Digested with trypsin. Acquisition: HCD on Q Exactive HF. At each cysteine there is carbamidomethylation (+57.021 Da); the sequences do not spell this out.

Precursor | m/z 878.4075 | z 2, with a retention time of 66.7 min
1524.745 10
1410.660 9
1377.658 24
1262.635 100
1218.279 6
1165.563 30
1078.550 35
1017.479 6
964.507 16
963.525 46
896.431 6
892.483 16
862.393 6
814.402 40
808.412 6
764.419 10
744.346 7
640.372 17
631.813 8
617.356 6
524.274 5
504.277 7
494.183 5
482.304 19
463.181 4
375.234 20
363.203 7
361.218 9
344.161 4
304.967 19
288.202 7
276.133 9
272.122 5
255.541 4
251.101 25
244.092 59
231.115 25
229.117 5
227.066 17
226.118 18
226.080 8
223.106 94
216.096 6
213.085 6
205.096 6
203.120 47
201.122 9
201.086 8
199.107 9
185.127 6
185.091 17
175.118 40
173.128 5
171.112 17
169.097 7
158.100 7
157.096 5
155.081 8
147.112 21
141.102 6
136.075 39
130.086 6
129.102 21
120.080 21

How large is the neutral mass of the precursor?
The neutral mass is 1754.800 Da, from (m/z − 1.00728) × 2.

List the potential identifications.
SYQDPSN(+0.98)AQFLESIR
How sure: 98%

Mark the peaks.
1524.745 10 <?>
1410.660 9 <?>
1377.658 24 <y12+>
1262.635 100 <y11+>
1218.279 6 <?>
1165.563 30 <y10+>
1078.550 35 <y9+>
1017.479 6 <?>
964.507 16 <?>
963.525 46 <y8+>
896.431 6 <?>
892.483 16 <y7+>
862.393 6 <?>
814.402 40 <?>
808.412 6 <?>
764.419 10 <y6+>
744.346 7 <y13-H2O++>
640.372 17 <?>
631.813 8 <y11++>
617.356 6 <y5+>
524.274 5 <?>
504.277 7 <y4+>
494.183 5 <b4+>
482.304 19 <?>
463.181 4 <?>
375.234 20 <y3+>
363.203 7 <?>
361.218 9 <?>
344.161 4 <?>
304.967 19 <?>
288.202 7 <y2+>
276.133 9 <int QF>
272.122 5 <?>
255.541 4 <?>
251.101 25 <b2+>
244.092 59 <int QD>
231.115 25 <?>
229.117 5 <?>
227.066 17 <?>
226.118 18 <?>
226.080 8 <?>
223.106 94 <a2+>
216.096 6 <int QD-CO>
213.085 6 <int DP>
205.096 6 <?>
203.120 47 <?>
201.122 9 <int SI>
201.086 8 <?>
199.107 9 <?>
185.127 6 <?>
185.091 17 <int PS>
175.118 40 <y1+>
173.128 5 <int SI-CO>
171.112 17 <?>
169.097 7 <?>
158.100 7 <?>
157.096 5 <int PS-CO>
155.081 8 <?>
147.112 21 <?>
141.102 6 <?>
136.075 39 <Imm-Y>
130.086 6 <?>
129.102 21 <?>
120.080 21 <Imm-F>